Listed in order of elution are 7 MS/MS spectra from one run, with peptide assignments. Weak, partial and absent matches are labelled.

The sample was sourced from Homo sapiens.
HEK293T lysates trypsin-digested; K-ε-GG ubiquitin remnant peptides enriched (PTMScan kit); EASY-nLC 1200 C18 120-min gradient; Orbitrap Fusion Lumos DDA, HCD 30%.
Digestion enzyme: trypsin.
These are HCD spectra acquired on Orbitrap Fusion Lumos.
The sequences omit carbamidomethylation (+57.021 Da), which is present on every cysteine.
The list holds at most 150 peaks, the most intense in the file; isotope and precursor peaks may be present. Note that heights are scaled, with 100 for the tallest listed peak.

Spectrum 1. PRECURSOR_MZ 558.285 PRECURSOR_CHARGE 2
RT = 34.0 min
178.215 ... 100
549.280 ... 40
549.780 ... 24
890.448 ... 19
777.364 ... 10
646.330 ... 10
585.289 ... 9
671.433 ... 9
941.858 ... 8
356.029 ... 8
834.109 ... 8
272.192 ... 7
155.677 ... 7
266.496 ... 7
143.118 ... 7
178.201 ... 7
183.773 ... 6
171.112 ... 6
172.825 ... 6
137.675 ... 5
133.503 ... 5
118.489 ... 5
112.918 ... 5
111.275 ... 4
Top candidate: QPLMDK[GG]NR, probability 0.90
Explained intensity: 32%
Neutral mass: 1114.555 Da
Ion assignments: [(549.280, "precursor-H2O++"), (549.780, "precursor-H2O++ isotope"), (646.330, "y4"), (777.364, "y5"), (890.448, "y6")]

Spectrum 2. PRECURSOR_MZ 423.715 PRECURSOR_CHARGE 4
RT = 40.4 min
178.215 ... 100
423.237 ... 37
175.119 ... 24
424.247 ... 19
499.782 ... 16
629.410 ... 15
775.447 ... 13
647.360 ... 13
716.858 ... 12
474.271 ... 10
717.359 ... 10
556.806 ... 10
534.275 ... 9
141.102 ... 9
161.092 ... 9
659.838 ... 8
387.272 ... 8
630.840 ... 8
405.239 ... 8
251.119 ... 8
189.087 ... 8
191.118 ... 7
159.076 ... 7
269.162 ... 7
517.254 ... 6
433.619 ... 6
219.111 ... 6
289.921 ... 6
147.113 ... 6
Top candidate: TSADGNEK[GG]KIEMVR, probability 0.90 / TSADGNEKK[GG]IEMVR, probability 0.10
The fragments leave the site open.
Explained intensity: 26%
Neutral mass: 1690.831 Da
Ion assignments under the best match: [(161.092, "a2"), (175.119, "y1"), (189.087, "b2"), (534.275, "y4"), (630.840, "y9++"), (647.360, "y5"), (716.858, "y11++"), (717.359, "y11++ isotope"), (775.447, "y6")]

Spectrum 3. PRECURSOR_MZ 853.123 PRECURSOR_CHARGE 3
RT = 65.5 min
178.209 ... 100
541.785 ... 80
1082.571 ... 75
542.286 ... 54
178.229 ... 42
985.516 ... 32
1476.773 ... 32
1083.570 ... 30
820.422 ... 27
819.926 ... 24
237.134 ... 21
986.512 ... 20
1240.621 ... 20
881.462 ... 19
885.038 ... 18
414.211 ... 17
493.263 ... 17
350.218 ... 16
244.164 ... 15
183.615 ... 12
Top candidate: GQAGGK[GG]LHIIEVGTPPTGNQPFPK, probability 0.60
Neutral mass: 2556.347 Da
Ion assignments: [(244.164, "y2"), (493.263, "y9++"), (541.785, "y10++"), (542.286, "y10++ isotope"), (985.516, "y9"), (986.512, "y9 isotope"), (1082.571, "y10"), (1083.570, "y10 isotope"), (1240.621, "y12")]

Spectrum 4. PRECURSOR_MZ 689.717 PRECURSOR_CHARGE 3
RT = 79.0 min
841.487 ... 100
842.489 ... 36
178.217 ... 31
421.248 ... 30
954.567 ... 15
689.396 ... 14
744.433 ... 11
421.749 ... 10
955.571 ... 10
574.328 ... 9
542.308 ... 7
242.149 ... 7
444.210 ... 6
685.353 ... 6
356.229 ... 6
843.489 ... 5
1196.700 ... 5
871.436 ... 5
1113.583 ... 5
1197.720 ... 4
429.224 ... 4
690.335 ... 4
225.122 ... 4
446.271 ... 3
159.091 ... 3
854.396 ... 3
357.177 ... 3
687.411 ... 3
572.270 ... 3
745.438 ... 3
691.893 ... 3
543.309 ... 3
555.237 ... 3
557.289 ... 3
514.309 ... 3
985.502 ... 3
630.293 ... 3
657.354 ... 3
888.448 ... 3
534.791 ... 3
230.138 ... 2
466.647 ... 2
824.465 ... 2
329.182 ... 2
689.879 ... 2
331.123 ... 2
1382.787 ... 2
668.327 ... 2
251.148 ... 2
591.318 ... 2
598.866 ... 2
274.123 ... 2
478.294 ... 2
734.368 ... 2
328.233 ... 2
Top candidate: LQDSQLWK[GG]LPGLQATVR, probability 0.99
Explained intensity: 80%
Neutral mass: 2066.129 Da
Ion assignments: [(159.091, "imm(W)"), (225.122, "b2-NH3"), (242.149, "b2"), (328.233, "int(K[GG]L-CO)"), (329.182, "a3"), (331.123, "int(QDS)"), (356.229, "int(K[GG]L)"), (357.177, "b3"), (421.248, "y8++"), (421.749, "y8++ isotope"), (429.224, "int(WK[GG])"), (444.210, "b4"), (446.271, "y4"), (542.308, "int(LWK[GG])"), (543.309, "int(LWK[GG]) isotope"), (555.237, "b5-NH3"), (557.289, "b8++"), (572.270, "b5"), (574.328, "y5"), (598.866, "y10++"), (657.354, "a6"), (668.327, "b6-NH3"), (685.353, "b6"), (687.411, "y6"), (691.893, "y11++"), (744.433, "y7"), (745.438, "y7 isotope"), (824.465, "y8-NH3"), (841.487, "y8"), (842.489, "y8 isotope"), (843.489, "y8 2nd isotope"), (854.396, "b7-NH3"), (871.436, "b7"), (954.567, "y9"), (955.571, "y9 isotope"), (1113.583, "b8"), (1196.700, "y10"), (1382.787, "y11")]

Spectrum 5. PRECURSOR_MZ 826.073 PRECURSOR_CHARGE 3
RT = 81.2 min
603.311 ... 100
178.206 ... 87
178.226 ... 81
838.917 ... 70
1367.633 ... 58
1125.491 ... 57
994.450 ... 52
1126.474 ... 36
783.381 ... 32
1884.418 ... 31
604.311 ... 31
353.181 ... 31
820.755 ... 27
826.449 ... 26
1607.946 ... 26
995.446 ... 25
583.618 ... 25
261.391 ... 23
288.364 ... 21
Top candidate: QLQAETEPIVK[GG]MFEDPETTR, probability 0.90
Explained intensity: 51%
Neutral mass: 2475.197 Da
Ion assignments: [(353.181, "b3-NH3"), (603.311, "y5"), (604.311, "y5 isotope"), (838.917, "y13++"), (994.450, "y8"), (995.446, "y8 isotope"), (1125.491, "y9"), (1367.633, "y10")]

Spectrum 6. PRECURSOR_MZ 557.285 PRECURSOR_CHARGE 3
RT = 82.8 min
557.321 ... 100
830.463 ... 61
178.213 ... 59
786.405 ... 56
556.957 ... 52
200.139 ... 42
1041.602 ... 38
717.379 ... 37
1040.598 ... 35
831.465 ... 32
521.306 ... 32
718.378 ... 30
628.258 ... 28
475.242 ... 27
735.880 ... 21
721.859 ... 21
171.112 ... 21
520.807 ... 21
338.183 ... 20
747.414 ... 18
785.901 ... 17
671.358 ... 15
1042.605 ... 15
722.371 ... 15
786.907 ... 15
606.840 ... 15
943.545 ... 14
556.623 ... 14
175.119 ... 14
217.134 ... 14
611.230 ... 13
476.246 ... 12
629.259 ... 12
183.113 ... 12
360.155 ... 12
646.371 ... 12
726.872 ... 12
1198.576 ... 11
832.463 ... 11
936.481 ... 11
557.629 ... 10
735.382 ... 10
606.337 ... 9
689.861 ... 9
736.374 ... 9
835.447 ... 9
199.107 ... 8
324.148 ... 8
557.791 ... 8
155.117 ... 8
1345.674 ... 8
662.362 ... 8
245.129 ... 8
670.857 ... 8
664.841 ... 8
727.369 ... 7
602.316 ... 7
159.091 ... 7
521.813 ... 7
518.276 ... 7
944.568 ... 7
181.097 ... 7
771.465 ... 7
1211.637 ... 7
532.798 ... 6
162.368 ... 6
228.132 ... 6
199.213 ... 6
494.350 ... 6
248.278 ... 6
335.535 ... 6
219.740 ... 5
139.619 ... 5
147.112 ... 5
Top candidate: NLPFDFTWK[GG]M[Oxidation]LK, probability 0.60 / NLPFDFTWKM[Oxidation]LK[GG], probability 0.30
The fragments leave the site open.
Neutral mass: 1668.833 Da
Ion assignments under the best match: [(147.112, "y1"), (159.091, "imm(W)"), (200.139, "a2"), (228.132, "b2"), (689.861, "y10-CH4SO++"), (721.859, "y10++"), (835.447, "y5"), (936.481, "y6"), (1198.576, "y8"), (1345.674, "y9")]

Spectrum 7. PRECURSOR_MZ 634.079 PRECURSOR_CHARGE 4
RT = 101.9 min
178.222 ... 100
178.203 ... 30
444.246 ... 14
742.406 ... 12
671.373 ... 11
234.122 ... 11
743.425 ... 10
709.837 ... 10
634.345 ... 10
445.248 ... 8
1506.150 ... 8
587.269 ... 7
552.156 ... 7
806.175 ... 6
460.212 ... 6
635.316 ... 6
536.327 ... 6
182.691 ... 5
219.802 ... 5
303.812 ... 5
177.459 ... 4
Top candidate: NFSGK[GG]DDIQALDIFLANLPEAK, probability 0.60
Neutral mass: 2532.287 Da
Ion assignments: [(234.122, "a2"), (444.246, "y4"), (445.248, "y4 isotope"), (587.269, "b10-NH3++"), (671.373, "y6"), (709.837, "b12++"), (742.406, "y7")]